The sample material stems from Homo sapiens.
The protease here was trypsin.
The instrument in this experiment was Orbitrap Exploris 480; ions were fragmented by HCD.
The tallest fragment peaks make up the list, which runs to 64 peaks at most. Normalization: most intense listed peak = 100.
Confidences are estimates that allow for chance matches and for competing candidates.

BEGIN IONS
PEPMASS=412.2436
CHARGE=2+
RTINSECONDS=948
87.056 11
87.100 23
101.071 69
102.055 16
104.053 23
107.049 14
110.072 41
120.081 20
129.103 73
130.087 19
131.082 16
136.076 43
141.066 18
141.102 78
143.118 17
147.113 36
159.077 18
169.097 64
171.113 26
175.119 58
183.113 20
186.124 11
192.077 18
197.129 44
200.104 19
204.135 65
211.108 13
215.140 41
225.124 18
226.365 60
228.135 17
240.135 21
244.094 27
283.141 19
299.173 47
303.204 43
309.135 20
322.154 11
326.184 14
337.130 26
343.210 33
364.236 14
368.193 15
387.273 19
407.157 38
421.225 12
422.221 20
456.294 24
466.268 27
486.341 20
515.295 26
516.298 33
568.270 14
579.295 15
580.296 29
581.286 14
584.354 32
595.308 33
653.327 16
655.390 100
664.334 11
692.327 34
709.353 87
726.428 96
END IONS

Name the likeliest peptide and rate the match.
#1 PAAQIPAR, 0.99

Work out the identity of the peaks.
imm Q = 101.071; a2 = 141.102; b2 = 169.097; y1 = 175.119; b3 = 240.135; y3-NH3 = 326.184; y3 = 343.210; b4 = 368.193; y4 = 456.294; y5 = 584.354; y6 = 655.390; y7 = 726.428

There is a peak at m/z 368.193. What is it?
The ion observed at m/z 368.193 is b4. It represents the first 4 residues (PAAQ), charge 1+.

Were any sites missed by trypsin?
Count: 0.